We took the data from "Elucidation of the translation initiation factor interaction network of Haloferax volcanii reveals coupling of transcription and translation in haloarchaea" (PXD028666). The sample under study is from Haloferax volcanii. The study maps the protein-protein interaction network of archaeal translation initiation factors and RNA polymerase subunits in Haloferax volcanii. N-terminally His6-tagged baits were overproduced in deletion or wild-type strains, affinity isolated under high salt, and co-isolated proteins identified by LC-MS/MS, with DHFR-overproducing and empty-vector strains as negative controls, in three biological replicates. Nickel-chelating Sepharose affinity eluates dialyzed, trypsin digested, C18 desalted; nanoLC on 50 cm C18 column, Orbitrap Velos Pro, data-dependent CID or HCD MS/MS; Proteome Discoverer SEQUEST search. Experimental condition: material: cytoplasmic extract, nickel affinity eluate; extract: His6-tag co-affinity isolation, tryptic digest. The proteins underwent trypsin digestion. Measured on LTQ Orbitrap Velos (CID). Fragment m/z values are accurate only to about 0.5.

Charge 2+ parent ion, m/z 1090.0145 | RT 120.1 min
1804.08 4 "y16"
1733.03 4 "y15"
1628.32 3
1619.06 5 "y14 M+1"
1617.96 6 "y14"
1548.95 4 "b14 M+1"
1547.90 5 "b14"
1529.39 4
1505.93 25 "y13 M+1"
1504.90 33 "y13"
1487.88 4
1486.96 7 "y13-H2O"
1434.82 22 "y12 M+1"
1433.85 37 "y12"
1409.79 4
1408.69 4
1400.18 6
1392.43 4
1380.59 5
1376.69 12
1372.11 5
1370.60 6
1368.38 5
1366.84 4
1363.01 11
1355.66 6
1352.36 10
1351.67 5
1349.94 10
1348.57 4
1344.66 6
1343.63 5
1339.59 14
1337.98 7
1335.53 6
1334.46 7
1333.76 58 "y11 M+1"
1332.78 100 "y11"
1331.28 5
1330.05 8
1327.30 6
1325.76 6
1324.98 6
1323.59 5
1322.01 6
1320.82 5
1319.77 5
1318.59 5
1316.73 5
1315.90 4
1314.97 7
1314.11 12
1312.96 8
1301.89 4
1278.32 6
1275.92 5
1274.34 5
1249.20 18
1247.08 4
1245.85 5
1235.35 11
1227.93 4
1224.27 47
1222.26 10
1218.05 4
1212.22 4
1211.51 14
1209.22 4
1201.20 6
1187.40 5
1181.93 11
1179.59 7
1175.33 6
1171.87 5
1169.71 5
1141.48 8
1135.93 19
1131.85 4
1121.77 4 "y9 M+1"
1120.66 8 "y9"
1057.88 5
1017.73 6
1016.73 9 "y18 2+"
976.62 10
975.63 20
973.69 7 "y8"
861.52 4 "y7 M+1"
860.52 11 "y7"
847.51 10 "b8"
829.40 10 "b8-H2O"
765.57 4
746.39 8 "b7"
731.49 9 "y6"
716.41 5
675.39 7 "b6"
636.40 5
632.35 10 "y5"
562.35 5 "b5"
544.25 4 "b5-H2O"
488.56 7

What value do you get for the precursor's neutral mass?
A neutral mass of 2178.014 Da follows from (m/z − 1.00728) × 2.

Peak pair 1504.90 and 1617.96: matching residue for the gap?
Measured gap 113.06 versus residue mass 113.08: a match to leucine or isoleucine (L/I).

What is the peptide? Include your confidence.
- M(+15.99)DIADIATPDFIEVDVNER - 0.99

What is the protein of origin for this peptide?
CBS domain-containing protein (FQA18_03875, A0A558GDP7), residues 1 to 19 (other genes whose proteins hold it: 1).

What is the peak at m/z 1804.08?
The signal at m/z 1804.08 corresponds to y16, namely the last 16 residues (ADIATPDFIEVDVNER), charge 1+.